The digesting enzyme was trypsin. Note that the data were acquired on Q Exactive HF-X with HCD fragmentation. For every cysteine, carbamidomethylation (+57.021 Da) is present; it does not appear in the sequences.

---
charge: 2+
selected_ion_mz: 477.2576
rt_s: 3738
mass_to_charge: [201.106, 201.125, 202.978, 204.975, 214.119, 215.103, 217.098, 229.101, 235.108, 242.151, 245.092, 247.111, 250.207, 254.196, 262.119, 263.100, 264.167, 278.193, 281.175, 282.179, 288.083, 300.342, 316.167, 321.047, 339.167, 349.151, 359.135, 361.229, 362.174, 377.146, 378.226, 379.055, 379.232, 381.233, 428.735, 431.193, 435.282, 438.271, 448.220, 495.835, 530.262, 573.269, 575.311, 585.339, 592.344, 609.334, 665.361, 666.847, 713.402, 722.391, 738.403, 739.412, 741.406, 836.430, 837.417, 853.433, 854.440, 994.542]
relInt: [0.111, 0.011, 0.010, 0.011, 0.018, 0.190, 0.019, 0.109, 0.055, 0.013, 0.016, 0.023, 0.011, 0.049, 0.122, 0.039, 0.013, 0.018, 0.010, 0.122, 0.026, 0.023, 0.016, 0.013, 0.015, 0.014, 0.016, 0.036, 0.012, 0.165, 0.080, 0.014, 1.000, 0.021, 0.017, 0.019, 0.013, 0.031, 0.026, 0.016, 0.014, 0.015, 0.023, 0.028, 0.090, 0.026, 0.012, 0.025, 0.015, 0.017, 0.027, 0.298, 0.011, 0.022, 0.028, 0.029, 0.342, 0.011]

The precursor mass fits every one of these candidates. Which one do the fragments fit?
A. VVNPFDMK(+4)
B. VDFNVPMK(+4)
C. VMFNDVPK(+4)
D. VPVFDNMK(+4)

Answer: B

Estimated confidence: very high, 99%
Fragment ions:
282.18: y2
379.23: y3
592.34: y5
739.41: y6
854.44: y7
215.10: b2
362.17: b3
264.17: y2-H2O
722.39: y6-NH3
836.43: y7-H2O
837.42: y7-NH3
201.11: int PM-CO
214.12: int NV
229.10: int PM
262.12: int FN
377.15: int DFN